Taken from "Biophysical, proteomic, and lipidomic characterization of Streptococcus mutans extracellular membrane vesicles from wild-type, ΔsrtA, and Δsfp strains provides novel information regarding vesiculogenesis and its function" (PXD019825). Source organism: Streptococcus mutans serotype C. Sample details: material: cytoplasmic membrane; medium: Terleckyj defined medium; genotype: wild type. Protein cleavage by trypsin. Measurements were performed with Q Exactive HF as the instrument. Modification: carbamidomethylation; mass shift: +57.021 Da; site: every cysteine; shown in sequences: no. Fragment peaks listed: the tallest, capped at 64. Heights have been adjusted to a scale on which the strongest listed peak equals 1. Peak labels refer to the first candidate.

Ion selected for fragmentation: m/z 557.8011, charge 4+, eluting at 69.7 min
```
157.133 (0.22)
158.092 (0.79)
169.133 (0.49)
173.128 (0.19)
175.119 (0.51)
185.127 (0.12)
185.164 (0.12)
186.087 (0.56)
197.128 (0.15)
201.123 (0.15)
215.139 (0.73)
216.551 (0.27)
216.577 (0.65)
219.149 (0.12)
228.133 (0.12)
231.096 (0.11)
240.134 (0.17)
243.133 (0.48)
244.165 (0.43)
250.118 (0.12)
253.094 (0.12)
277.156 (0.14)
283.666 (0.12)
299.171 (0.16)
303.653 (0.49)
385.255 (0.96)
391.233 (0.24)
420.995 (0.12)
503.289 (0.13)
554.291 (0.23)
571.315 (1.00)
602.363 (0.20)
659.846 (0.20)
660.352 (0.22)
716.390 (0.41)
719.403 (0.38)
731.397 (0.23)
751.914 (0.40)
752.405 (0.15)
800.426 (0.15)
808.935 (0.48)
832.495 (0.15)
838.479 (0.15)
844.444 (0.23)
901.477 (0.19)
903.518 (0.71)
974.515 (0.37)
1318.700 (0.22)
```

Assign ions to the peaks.
175.119 is y1, 503.289 is y4, 602.363 is y5, 731.397 is y6, 974.515 is y8, 1318.700 is y11, 659.846 is y11 2+, 716.390 is y12 2+, 751.914 is y13 2+, 808.935 is y14 2+, 844.444 is y15 2+, 186.087 is b2, 299.171 is b3, 800.426 is y14-NH3 2+, 158.092 is a2, 660.352 is y11 2+ 13C

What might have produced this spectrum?
NALELANALSEKDKEVQSLR 99%
Another precursor seems to contribute: KNLSQPVAISQLFPK, 3+, precursor 557.33. Ions: 244.165 is y2, 391.233 is y3, 571.315 is b5, 719.403 is y6, 832.495 is y7, 838.479 is b8